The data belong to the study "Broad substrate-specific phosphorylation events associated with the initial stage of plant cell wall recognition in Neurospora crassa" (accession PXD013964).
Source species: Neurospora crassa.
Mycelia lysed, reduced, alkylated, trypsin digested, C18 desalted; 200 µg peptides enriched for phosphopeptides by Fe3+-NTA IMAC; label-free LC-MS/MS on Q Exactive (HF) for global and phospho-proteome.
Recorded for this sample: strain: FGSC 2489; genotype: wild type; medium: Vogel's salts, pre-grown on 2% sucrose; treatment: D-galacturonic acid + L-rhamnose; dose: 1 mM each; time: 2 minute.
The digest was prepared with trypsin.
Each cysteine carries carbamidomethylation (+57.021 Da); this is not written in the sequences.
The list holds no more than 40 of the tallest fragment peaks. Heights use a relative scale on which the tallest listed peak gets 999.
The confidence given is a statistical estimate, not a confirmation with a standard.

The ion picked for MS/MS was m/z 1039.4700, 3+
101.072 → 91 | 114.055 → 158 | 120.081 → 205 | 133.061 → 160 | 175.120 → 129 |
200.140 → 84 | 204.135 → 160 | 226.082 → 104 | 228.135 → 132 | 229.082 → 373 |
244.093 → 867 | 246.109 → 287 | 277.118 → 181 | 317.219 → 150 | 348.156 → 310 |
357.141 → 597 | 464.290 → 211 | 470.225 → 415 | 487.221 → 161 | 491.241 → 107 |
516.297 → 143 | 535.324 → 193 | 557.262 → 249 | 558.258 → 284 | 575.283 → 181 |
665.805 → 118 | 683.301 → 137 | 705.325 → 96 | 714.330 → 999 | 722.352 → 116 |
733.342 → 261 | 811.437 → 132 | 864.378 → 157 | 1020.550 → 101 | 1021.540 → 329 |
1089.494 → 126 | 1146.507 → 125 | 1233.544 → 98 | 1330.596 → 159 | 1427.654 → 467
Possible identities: no confident match
Neutral mass: 3115.388 Da